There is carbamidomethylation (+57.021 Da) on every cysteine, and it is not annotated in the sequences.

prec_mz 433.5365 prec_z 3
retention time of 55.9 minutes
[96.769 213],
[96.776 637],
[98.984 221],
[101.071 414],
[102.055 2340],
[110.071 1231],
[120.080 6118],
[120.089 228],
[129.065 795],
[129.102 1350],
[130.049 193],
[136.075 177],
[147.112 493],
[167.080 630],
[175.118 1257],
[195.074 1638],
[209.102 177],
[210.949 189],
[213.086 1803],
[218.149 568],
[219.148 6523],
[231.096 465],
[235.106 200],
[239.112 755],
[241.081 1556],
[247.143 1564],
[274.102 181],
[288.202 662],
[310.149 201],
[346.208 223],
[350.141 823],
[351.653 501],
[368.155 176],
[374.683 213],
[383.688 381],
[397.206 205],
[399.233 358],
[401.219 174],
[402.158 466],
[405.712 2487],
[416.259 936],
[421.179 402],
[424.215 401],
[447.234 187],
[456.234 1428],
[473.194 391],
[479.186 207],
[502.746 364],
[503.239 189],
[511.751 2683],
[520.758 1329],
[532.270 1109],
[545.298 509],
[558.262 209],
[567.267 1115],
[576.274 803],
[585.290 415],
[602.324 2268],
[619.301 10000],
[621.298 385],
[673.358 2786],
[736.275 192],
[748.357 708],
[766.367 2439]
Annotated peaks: 101.071 -> immonium Q | 102.055 -> a1 | 110.071 -> immonium H | 175.118 -> y1 | 231.096 -> a2 | 241.081 -> b2-H2O | 288.202 -> y2 | 310.149 -> internal THA | 350.141 -> internal ETH-H2O | 368.155 -> internal ETH | 397.206 -> y7-NH3^2+ | 399.233 -> y3-NH3 | 405.712 -> y7^2+ | 416.259 -> y3 | 447.234 -> y8-H2O^2+ | 456.234 -> y8^2+ | 511.751 -> y9-H2O^2+ | 520.758 -> y9^2+ | 545.298 -> y4 | 576.274 -> y10-H2O^2+ | 585.290 -> y5-NH3 | 602.324 -> y5 | 673.358 -> y6 | 736.275 -> b7-H2O
Likeliest peptide: EEETHAGEQLR
Confidence in the match: 0.99
Molecular formula: C52H83N17O22; Error: -1.7 ppm; Matched intensity: 37%; Bond coverage: 9 of 10; Neutral mass: 1297.588 Da
Further peaks fit a co-eluting peptide: VFSGEQAK/2 at m/z 433.22, with 147.112 -> y1 | 218.149 -> y2 | 247.143 -> b2 | 346.208 -> y3 | 532.270 -> y5 | 619.301 -> y6 | 766.367 -> y7

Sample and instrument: The proteins underwent trypsin digestion. Run on Q Exactive, fragmented with HCD.